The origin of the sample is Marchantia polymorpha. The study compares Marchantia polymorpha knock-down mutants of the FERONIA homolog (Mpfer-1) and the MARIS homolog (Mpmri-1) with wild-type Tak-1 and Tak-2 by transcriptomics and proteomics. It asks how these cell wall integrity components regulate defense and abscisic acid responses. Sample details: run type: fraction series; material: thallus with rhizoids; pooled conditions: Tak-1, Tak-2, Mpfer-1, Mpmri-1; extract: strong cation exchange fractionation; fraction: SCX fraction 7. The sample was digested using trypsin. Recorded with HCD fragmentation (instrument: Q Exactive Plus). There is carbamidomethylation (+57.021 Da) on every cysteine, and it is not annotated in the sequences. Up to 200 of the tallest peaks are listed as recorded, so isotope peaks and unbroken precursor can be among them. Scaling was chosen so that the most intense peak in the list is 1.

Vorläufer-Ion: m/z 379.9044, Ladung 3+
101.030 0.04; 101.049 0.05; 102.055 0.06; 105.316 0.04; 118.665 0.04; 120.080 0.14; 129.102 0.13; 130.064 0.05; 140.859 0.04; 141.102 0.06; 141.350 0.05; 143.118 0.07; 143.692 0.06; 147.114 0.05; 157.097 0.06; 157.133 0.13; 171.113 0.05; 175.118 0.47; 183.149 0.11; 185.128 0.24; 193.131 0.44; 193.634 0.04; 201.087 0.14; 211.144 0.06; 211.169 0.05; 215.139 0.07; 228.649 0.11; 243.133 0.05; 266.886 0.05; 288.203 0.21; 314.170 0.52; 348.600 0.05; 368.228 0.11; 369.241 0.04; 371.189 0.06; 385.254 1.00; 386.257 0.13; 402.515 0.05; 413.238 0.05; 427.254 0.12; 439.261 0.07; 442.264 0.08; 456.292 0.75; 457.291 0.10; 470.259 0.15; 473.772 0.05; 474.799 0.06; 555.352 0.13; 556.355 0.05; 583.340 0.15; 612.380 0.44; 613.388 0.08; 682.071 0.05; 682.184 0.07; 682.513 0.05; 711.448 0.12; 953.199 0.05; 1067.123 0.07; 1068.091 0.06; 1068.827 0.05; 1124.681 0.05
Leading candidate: IAEIVGVAPIR
ID confidence: high, 99%
Modified residues: none; Molecular formula: C52H92N14O14; Calculated mass: 1136.6917 Da; Precursor mass error: -0.3 ppm; Intensity explained: 76%; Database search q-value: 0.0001; Measured neutral mass: 1136.691 Da; Order not shown by the fragments: I1-A2
Identified fragments: {"175.12": "y1", "288.20": "y2", "385.25": "y3", "193.13": "y3++", "456.29": "y4", "228.65": "y4++", "612.38": "y6", "711.45": "y7", "185.13": "b2", "314.17": "b3", "427.25": "b4", "583.34": "b6", "368.23": "y3-NH3", "439.26": "y4-NH3", "157.13": "a2", "129.10": "int(VG-CO)", "143.12": "int(VA-CO)", "157.10": "int(VG)", "171.11": "int(VA)", "183.15": "int(PI-CO)", "201.09": "int(AE)", "211.14": "int(PI)", "215.14": "int(EI-CO)", "243.13": "int(EI)", "413.24": "int(AEIV)", "102.06": "imm E", "193.63": "y3++ iso1", "386.26": "y3 iso1", "457.29": "y4 iso1", "613.39": "y6 iso1"}